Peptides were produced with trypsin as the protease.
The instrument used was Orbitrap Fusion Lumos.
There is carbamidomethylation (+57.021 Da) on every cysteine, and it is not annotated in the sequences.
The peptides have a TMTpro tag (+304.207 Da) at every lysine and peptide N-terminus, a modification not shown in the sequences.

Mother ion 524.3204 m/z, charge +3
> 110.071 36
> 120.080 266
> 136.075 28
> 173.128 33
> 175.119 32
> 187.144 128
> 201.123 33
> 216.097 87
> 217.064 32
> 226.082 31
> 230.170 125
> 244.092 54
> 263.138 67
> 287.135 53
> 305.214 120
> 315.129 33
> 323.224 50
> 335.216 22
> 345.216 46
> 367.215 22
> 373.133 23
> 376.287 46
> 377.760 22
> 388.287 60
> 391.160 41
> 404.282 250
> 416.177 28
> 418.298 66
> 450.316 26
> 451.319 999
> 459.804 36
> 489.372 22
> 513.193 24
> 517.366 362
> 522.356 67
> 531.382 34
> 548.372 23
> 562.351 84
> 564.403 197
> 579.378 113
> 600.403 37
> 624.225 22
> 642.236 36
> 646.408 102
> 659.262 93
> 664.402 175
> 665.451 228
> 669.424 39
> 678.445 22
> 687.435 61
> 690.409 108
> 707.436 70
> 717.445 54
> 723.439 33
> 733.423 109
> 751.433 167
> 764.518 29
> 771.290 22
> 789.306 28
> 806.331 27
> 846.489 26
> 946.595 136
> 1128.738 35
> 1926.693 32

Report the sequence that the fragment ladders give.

With m/z 524.3204 and charge 3+, the precursor has a neutral mass of 1569.939 Da.

The y series goes from the C-terminus, and its starting value is water plus a proton (19.018):
y1 451.319: +432.301 = K(+304.21)
y2 579.378: +128.059 = Q
y3 707.436: +128.058 = Q
Remaining mass between the last y ion and MH+: 863.51 = residues not identified by this step

We read the b series from the N-terminus, starting from a proton (1.007):
b1 404.282: +403.275 = V with the terminal +304.21
b2 517.366: +113.084 = L/I
b3 664.402: +147.036 = M(+15.99)
b4 751.433: +87.031 = S

Given the precursor mass, the b ion at 751.433 and the y ion at 707.436 break bonds that are 113.08 apart: L/I

The peptide assignment is VIM[+15.9949]SLQQK, for which the calculated mass is 1569.941 Da. The masses do not tell L from I, so that choice is not read from the ladders.

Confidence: firm, 99%
Annotation: 173.128 (int(SL-CO)) | 201.123 (int(SL)) | 305.214 (whole tag) | 376.287 (a1+) | 404.282 (b1+) | 451.319 (y1+) | 489.372 (a2+) | 517.366 (b2+) | 562.351 (y2-NH3+) | 579.378 (y2+) | 600.403 (b3-CH4SO+) | 664.402 (b3+) | 687.435 (b4-CH4SO+) | 690.409 (y3-NH3+) | 707.436 (y3+) | 723.439 (a4+) | 733.423 (b4-H2O+) | 751.433 (b4+)